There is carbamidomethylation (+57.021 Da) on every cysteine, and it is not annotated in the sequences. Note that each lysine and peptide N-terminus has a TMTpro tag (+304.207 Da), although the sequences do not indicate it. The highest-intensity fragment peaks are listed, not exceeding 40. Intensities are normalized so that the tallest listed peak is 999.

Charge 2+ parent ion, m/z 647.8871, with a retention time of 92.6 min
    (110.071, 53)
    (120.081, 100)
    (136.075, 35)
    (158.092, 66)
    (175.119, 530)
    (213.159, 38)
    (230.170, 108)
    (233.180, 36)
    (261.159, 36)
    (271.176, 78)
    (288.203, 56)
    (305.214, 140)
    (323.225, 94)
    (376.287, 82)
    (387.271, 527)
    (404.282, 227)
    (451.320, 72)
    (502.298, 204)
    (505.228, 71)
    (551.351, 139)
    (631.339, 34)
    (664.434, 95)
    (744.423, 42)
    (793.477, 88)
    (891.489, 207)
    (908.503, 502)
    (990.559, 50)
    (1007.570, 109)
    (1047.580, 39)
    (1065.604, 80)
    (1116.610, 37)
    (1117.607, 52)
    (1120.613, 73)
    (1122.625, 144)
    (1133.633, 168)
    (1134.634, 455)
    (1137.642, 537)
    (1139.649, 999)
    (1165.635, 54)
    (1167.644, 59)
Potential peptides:
1) VFLEN(deam)VIR 0.99
Modified residues: deamidation on N5
Mass error: -1.6 ppm
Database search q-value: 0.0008
Observed mass: 1293.760 Da
Order not fixed by the main ion series: none
Assigned peaks:
m/z 175.119: y1
m/z 387.271: y3
m/z 908.503: b5
m/z 404.282: b1
m/z 891.489: y7
m/z 502.298: y4
m/z 305.214: tag ion
m/z 551.351: b2
m/z 1007.570: b6
m/z 120.081: F immonium
m/z 664.434: b3
m/z 793.477: b4
m/z 376.287: a1
m/z 271.176: y2-NH3
m/z 505.228: int FLEN(deam)
m/z 158.092: y1-NH3
m/z 288.203: y2
m/z 744.423: y6
m/z 213.159: int VI
m/z 261.159: int FL
m/z 631.339: y5

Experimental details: The sample was sourced from Homo sapiens. Digest: trypsin. Spectra were acquired by HCD fragmentation; the instrument was Orbitrap Exploris 480.